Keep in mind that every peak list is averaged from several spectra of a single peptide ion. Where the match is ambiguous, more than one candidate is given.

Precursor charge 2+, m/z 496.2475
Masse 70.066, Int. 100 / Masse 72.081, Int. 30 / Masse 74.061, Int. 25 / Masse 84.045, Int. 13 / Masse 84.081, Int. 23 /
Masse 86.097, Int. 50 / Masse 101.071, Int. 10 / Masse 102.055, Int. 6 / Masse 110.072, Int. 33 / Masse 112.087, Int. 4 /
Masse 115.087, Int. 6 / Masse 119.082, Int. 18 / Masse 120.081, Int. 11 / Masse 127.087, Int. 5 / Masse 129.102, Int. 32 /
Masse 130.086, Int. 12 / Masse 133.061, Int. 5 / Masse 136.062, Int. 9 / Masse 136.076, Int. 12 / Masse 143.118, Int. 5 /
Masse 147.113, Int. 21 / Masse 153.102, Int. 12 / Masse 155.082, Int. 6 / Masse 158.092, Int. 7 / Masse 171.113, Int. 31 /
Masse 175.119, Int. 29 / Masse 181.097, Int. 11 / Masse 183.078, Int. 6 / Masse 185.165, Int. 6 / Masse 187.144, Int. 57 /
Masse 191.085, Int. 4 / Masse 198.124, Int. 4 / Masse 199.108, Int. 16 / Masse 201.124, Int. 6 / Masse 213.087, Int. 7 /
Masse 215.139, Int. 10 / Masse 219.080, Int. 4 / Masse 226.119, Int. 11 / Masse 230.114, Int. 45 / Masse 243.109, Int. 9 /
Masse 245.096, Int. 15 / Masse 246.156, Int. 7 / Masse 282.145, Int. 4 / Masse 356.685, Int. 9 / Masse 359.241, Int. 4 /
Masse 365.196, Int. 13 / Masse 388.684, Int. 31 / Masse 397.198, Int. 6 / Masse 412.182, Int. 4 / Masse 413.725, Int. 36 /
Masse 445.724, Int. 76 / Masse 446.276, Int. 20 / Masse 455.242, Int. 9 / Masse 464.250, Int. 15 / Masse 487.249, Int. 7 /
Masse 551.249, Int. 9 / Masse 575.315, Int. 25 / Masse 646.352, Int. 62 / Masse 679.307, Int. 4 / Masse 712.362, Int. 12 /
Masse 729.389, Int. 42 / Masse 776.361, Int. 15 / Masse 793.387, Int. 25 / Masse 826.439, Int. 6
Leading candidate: TPM(+15.99)AESIAR
Confidence: 99%
Elemental formula: C40H70N12O15S
Intensity explained: 61%
Bond coverage: 8 of 8
Taxon: Escherichia coli
Stretches of unproven order: none
Fragment annotation:
ion	m/z
imm. P	70.07
y8++	445.72
y6	646.35
imm. L/I	86.10
y7-CH4SO	729.39
y8-CH4SO++	413.73
y7-NH3++	388.68
a2	171.11
y1	175.12
a1	74.06
y7	793.39
y5	575.32
y4	446.28
b2	199.11
prec-CH4SO++	464.25
int. PM(+15.99)	245.10
y7-NH3	776.36
y7-CH4SO++	365.20
imm. E-H2O	84.05
b2-H2O	181.10
y2	246.16
y1-NH3	158.09
imm. E	102.06
int. SI	201.12
y7++	397.20
y8-CH4SO	826.44
int. M(+15.99)A	219.08
imm. R-NH3	112.09
b3-CH4SO	282.15
int. M(+15.99)A-CO	191.09
y3	359.24

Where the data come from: The origin of the sample is Escherichia coli. How were the ions fragmented? By HCD.